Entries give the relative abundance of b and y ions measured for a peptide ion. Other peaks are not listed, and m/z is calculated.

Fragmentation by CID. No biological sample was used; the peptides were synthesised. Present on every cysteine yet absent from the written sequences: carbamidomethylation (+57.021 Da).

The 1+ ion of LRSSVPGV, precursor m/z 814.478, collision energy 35
pic 270.19 / 0.222 (b2), pic 272.16 / 0.352 (y3), pic 357.22 / 0.130 (b3), pic 371.23 / 0.037 (y4), pic 444.26 / 0.315 (b4), pic 543.32 / 1.000 (b5)
pic 640.38 / 0.056 (b6), pic 697.40 / 0.481 (b7), pic 701.39 / 0.093 (y7)

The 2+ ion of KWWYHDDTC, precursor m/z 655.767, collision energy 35
pic 280.10 / 0.180 (y2), pic 315.18 / 0.060 (b2), pic 332.67 / 0.010 (b4++), pic 395.12 / 0.030 (y3), pic 458.71 / 0.020 (b6++), pic 501.26 / 0.160 (b3)
pic 510.15 / 0.060 (y4), pic 516.22 / 0.120 (b7++), pic 566.75 / 0.250 (b8++), pic 591.72 / 0.070 (y8++), pic 647.21 / 1.000 (y5), pic 664.32 / 0.120 (b4)
pic 801.38 / 0.320 (b5), pic 810.27 / 0.370 (y6), pic 916.41 / 0.190 (b6), pic 996.35 / 0.420 (y7), pic 1031.44 / 0.350 (b7), pic 1132.48 / 0.310 (b8)
pic 1182.43 / 0.510 (y8)

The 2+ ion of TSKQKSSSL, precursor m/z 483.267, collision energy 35
pic 189.09 / 0.080 (b2), pic 219.13 / 0.140 (y2), pic 306.17 / 0.030 (y3), pic 317.18 / 0.070 (b3), pic 374.20 / 0.060 (b7++), pic 389.23 / 1.000 (y7++)
pic 393.20 / 0.070 (y4), pic 417.72 / 0.200 (b8++), pic 432.74 / 0.380 (y8++), pic 445.24 / 0.210 (b4), pic 521.29 / 0.230 (y5), pic 573.34 / 0.140 (b5)
pic 649.35 / 0.380 (y6), pic 660.37 / 0.060 (b6), pic 747.40 / 0.080 (b7), pic 777.45 / 0.180 (y7), pic 834.43 / 0.040 (b8), pic 864.48 / 0.020 (y8)

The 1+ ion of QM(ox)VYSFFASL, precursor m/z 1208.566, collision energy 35
pic 538.23 / 0.210 (b4), pic 584.31 / 0.060 (y5), pic 625.27 / 0.090 (b5), pic 671.34 / 0.050 (y6), pic 772.33 / 0.240 (b6), pic 834.40 / 0.190 (y7)
pic 919.40 / 0.510 (b7), pic 933.47 / 0.080 (y8), pic 990.44 / 1.000 (b8), pic 1077.47 / 0.850 (b9), pic 1080.51 / 0.020 (y9)

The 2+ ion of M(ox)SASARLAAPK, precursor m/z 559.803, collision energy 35
pic 235.07 / 0.056 (b2), pic 244.17 / 0.361 (y2), pic 315.20 / 0.083 (y3), pic 386.24 / 0.028 (y4), pic 438.22 / 0.028 (b9++), pic 442.77 / 0.028 (y9++)
pic 486.29 / 0.083 (y10++), pic 499.32 / 0.028 (y5), pic 620.28 / 0.028 (b6), pic 726.46 / 0.028 (y7), pic 733.37 / 0.028 (b7), pic 804.40 / 0.222 (b8)
pic 813.49 / 0.139 (y8), pic 875.44 / 1.000 (b9), pic 884.53 / 0.056 (y9)

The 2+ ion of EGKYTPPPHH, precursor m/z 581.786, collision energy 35
pic 315.17 / 0.083 (b3), pic 338.67 / 0.042 (b6++), pic 390.19 / 0.125 (y3), pic 424.71 / 0.042 (y7++), pic 478.23 / 0.250 (b4), pic 487.24 / 0.333 (y4)
pic 488.75 / 0.208 (y8++), pic 504.25 / 1.000 (b9++), pic 517.26 / 0.208 (y9++), pic 676.33 / 0.083 (b6), pic 685.34 / 0.375 (y6), pic 848.40 / 0.208 (y7)
pic 1007.49 / 0.292 (b9), pic 1033.52 / 0.042 (y9)

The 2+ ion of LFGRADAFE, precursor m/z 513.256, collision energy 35
pic 148.06 / 0.080 (y1), pic 261.16 / 0.110 (b2), pic 295.13 / 0.300 (y2), pic 366.17 / 0.080 (y3), pic 383.18 / 0.040 (y7++), pic 439.73 / 0.300 (b8++)
pic 456.71 / 0.140 (y8++), pic 474.28 / 0.060 (b4), pic 481.19 / 0.030 (y4), pic 545.32 / 0.050 (b5), pic 552.23 / 0.020 (y5), pic 660.35 / 0.220 (b6)
pic 708.33 / 0.010 (y6), pic 731.38 / 0.560 (b7), pic 765.35 / 0.900 (y7), pic 878.45 / 1.000 (b8), pic 912.42 / 0.110 (y8)

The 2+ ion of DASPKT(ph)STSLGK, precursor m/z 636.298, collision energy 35
pic 187.07 / 0.020 (b2), pic 204.13 / 0.060 (y2), pic 274.10 / 0.030 (b3), pic 317.22 / 0.050 (y3), pic 404.25 / 0.090 (y4), pic 451.22 / 0.290 (y8++)
pic 478.19 / 0.010 (b9++), pic 499.75 / 1.000 (y9++), pic 505.30 / 0.050 (y5), pic 534.73 / 0.160 (b10++), pic 543.27 / 0.610 (y10++), pic 563.24 / 0.010 (b11++)
pic 578.78 / 0.630 (y11++), pic 592.33 / 0.200 (y6), pic 680.27 / 0.030 (b6), pic 773.34 / 0.040 (y7), pic 868.34 / 0.030 (b8), pic 901.44 / 0.050 (y8)
pic 955.38 / 0.010 (b9), pic 998.49 / 0.150 (y9), pic 1068.46 / 0.030 (b10), pic 1085.52 / 0.020 (y10), pic 1125.48 / 0.040 (b11)

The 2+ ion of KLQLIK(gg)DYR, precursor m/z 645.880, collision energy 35
pic 242.19 / 0.040 (b2), pic 338.18 / 1.000 (y2), pic 370.24 / 0.030 (b3), pic 453.21 / 0.060 (y3), pic 461.26 / 0.010 (y6++), pic 483.33 / 0.040 (b4)
pic 525.29 / 0.020 (y7++), pic 558.82 / 0.020 (b8++), pic 581.83 / 0.080 (y8++), pic 596.41 / 0.100 (b5), pic 695.35 / 0.170 (y4), pic 808.43 / 0.150 (y5)
pic 838.55 / 0.050 (b6), pic 921.52 / 0.200 (y6), pic 953.58 / 0.920 (b7), pic 1049.57 / 0.140 (y7), pic 1116.64 / 0.030 (b8), pic 1162.66 / 0.110 (y8)

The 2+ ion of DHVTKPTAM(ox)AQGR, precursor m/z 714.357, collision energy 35
pic 253.09 / 0.260 (b2), pic 352.16 / 0.370 (b3), pic 431.24 / 0.020 (y4), pic 453.21 / 0.210 (b4), pic 488.26 / 0.020 (y9++), pic 578.27 / 0.020 (y5)
pic 581.30 / 0.170 (b5), pic 588.31 / 0.080 (y11++), pic 649.31 / 0.010 (y6), pic 656.84 / 0.860 (y12++), pic 678.36 / 0.010 (b6), pic 750.36 / 0.030 (y7)
pic 779.40 / 0.010 (b7), pic 847.41 / 1.000 (y8), pic 850.44 / 0.010 (b8), pic 975.50 / 0.160 (y9), pic 1076.55 / 0.340 (y10), pic 1175.62 / 0.080 (y11)

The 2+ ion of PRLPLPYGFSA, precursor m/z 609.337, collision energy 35
pic 177.09 / 0.040 (y2), pic 254.16 / 0.100 (b2), pic 324.16 / 0.040 (y3), pic 337.72 / 0.010 (b6++), pic 367.25 / 0.120 (b3), pic 381.18 / 0.010 (y4)
pic 419.25 / 0.020 (b7++), pic 447.76 / 0.090 (b8++), pic 464.30 / 0.020 (b4), pic 521.30 / 0.640 (b9++), pic 544.24 / 0.040 (y5), pic 560.81 / 0.030 (y10++)
pic 564.81 / 0.920 (b10++), pic 577.38 / 1.000 (b5), pic 641.29 / 0.750 (y6), pic 674.43 / 0.050 (b6), pic 754.38 / 0.020 (y7), pic 837.50 / 0.250 (b7)
pic 851.43 / 0.120 (y8), pic 894.52 / 0.180 (b8), pic 964.51 / 0.060 (y9), pic 1041.59 / 0.290 (b9)

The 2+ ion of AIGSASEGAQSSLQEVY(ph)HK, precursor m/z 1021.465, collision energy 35
pic 400.22 / 0.060 (b5), pic 487.25 / 0.030 (b6), pic 527.20 / 0.670 (y3), pic 585.76 / 0.010 (y9++), pic 616.29 / 0.100 (b7), pic 626.27 / 0.320 (y4)
pic 649.79 / 0.010 (y10++), pic 673.32 / 0.150 (b8), pic 713.82 / 0.090 (y12++), pic 744.35 / 0.150 (b9), pic 755.31 / 0.090 (y5), pic 778.34 / 0.080 (y13++)
pic 821.86 / 0.330 (y14++), pic 857.38 / 0.420 (y15++), pic 872.41 / 0.230 (b10), pic 883.37 / 0.120 (y6), pic 900.89 / 0.440 (y16++), pic 929.40 / 0.920 (y17++)
pic 948.41 / 0.560 (b18++), pic 959.44 / 0.190 (b11), pic 985.95 / 0.270 (y18++), pic 996.46 / 0.280 (y7), pic 1046.47 / 0.030 (b12), pic 1083.49 / 0.410 (y8)
pic 1159.56 / 0.080 (b13), pic 1170.52 / 0.970 (y9), pic 1287.62 / 0.160 (b14), pic 1298.58 / 0.040 (y10), pic 1369.61 / 0.300 (y11), pic 1416.66 / 0.110 (b15)
pic 1426.64 / 1.000 (y12), pic 1515.73 / 0.210 (b16), pic 1555.68 / 0.060 (y13), pic 1642.71 / 0.250 (y14), pic 1758.76 / 0.090 (b17), pic 1800.78 / 0.010 (y16)
pic 1857.80 / 0.060 (y17)